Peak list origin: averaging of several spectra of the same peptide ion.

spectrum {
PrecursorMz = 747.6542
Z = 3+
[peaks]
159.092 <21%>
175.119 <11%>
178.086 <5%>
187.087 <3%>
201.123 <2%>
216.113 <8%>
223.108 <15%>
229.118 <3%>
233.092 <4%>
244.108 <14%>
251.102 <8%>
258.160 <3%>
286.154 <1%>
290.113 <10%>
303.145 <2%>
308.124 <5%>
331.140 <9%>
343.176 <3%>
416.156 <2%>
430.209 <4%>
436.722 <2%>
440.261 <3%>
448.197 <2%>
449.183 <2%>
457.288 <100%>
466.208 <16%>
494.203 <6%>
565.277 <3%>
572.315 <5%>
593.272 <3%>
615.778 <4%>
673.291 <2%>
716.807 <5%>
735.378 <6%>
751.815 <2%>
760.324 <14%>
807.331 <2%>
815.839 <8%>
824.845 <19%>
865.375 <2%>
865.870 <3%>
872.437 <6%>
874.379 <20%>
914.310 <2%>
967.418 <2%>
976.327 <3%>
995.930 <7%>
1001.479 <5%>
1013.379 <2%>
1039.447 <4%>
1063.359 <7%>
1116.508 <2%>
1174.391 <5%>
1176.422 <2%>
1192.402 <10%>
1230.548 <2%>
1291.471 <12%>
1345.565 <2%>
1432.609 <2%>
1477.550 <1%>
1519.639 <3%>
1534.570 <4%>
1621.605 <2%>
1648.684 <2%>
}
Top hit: YSGWVESSDNDEHYDPGKR (prob. 99%)
Modifications: none | Chemical formula: C96H133N27O36 | Calculated monoisotopic mass: 2239.9407 Da | Bond coverage: 16 of 18 | Taxon: Escherichia coli
Peaks accounted for: 457.288 [y4]; 159.092 [immonium W]; 874.379 [y15^2]; 824.845 [y14^2]; 466.208 [a4]; 223.108 [a2]; 244.108 [internal GW]; 760.324 [y13^2]; 175.119 [y1]; 290.113 [b3-H2O]; 331.140 [internal SGW]; 251.102 [b2]; 216.113 [internal GW-CO]; 815.839 [y14-H2O^2]; 995.930 [y17^2]; 872.437 [y7]; 735.378 [y6]; 494.203 [b4]; 572.315 [y5]; 716.807 [y12^2]; 1001.479 [y8]; 308.124 [b3]; 615.778 [y10^2]; 1039.447 [y18^2]; 233.092 [b2-H2O]; 430.209 [internal SGWV]; 440.261 [y4-NH3]; 258.160 [internal WV-CO]; 229.118 [internal VE]; 865.870 [y15-NH3^2]; 565.277 [a5]; 593.272 [b5]; 1519.639 [y13]; 343.176 [internal GWV]; 1230.548 [y10]; 967.418 [y16^2]; 416.156 [internal HYD]; 673.291 [y11^2]; 1116.508 [y9]; 201.123 [internal VE-CO]; 865.375 [y15-H2O^2]; 1345.565 [y11]; 1648.684 [y14]; 751.815 [y13-NH3^2]; 1432.609 [y12]; 436.722 [y7^2]; 286.154 [internal WV]

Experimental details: Sample origin: Escherichia coli. Ions fragmented via HCD.